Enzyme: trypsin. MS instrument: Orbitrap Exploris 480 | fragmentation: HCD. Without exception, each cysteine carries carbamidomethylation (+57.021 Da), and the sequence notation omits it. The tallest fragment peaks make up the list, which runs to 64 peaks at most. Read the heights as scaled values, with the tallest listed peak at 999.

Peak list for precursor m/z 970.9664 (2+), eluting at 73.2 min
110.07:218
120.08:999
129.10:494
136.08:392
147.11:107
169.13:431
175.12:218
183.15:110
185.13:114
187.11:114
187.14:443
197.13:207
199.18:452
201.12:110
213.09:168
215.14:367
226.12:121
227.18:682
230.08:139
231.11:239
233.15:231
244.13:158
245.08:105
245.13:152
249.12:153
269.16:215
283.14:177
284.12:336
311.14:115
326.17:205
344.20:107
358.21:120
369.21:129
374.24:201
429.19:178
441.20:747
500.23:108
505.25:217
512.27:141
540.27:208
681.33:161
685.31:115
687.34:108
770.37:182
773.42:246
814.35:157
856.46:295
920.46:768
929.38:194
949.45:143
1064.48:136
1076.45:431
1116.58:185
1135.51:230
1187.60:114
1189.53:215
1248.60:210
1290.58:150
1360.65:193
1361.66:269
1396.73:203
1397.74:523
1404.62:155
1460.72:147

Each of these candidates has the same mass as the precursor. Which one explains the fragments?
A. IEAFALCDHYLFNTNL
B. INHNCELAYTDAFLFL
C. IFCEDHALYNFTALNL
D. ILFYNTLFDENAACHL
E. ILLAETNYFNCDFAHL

D.

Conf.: very strong
Peak identities: y2+ (269.16); y3+ (429.19); y4+ (500.23); y6+ (685.31); y7+ (814.35); y8+ (929.38); y9+ (1076.45); y10+ (1189.53); y11+ (1290.58); y12+ (1404.62); b2+ (227.18); b3+ (374.24); a2+ (199.18); H immonium (110.07); F immonium (120.08); Y immonium (136.08)